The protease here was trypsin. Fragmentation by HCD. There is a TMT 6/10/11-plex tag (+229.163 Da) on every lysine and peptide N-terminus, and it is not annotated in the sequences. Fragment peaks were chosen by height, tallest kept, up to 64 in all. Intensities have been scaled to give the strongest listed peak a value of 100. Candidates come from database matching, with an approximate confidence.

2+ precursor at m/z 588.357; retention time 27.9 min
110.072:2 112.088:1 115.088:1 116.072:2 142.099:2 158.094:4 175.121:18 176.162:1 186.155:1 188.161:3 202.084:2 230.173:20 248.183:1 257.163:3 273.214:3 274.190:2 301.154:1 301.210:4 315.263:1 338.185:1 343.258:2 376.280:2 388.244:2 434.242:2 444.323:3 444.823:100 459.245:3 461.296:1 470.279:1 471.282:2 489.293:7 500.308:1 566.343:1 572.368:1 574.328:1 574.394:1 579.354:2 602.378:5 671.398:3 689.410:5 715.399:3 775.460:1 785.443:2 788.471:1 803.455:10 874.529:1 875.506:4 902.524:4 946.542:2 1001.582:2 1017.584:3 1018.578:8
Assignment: ASTISNVVR
ID confidence: 99%
Molecular formula: C47[13C]4H91N14[15N]O16
Intensity explained: 41%
Bond coverage: 8 of 8
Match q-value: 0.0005
Precursor neutral mass: 1174.699 Da
Assigned peaks:
110.072 2 ?
112.088 1 immonium R-17
115.088 1 ?
116.072 2 ?
142.099 2 ?
158.094 4 y1-17
175.121 18 y1
176.162 1 ?
186.155 1 ?
188.161 3 ?
202.084 2 ?
230.173 20 cleaved tag
248.183 1 ?
257.163 3 y2-17
273.214 3 a1
274.190 2 y2
301.154 1 int. SNV
301.210 4 b1
315.263 1 ?
338.185 1 ?
343.258 2 ?
376.280 2 ?
388.244 2 b2
434.242 2 ?
444.323 3 ?
444.823 100 ?
459.245 3 ?
461.296 1 a3
470.279 1 y4-17
471.282 2 b3-18
489.293 7 b3
500.308 1 ?
566.343 1 ?
572.368 1 ?
574.328 1 ?
574.394 1 ?
579.354 2 precursor-18^2+
602.378 5 b4
671.398 3 b5-18
689.410 5 b5
715.399 3 ?
775.460 1 a6
785.443 2 b6-18
788.471 1 y7
803.455 10 b6
874.529 1 a7
875.506 4 y8
902.524 4 b7
946.542 2 ?
1001.582 2 ?
1017.584 3 ?
1018.578 8 ?